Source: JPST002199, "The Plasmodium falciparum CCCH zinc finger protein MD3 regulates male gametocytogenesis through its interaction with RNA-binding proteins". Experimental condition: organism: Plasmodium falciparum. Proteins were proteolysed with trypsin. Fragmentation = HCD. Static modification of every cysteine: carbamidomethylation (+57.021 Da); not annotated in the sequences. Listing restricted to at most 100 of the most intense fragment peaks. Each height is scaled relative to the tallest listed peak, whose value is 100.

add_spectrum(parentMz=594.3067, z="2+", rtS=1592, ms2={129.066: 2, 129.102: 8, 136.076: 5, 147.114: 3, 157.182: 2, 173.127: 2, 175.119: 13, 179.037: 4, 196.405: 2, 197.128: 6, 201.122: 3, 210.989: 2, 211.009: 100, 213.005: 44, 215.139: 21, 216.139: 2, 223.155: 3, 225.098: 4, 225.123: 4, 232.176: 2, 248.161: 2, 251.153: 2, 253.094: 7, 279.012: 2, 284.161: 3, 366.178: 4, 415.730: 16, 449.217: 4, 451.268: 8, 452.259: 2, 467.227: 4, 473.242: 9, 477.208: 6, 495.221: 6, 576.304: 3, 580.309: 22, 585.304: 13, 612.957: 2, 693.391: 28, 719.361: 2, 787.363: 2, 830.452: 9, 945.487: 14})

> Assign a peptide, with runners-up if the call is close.
- EIDHLEYLR, 99%

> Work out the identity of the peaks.
693.391 = y5, 580.309 = y4, 215.139 = a2, 415.730 = y6++, 945.487 = y7, 585.304 = p-H2O++, 175.119 = y1, 830.452 = y6, 473.242 = y7++, 451.268 = y3, 253.094 = DH internal, 477.208 = b4-H2O, 495.221 = b4, 136.076 = immonium Y, 225.123 = b2-H2O, 225.098 = DH-CO internal, 366.178 = IDH internal, 467.227 = a4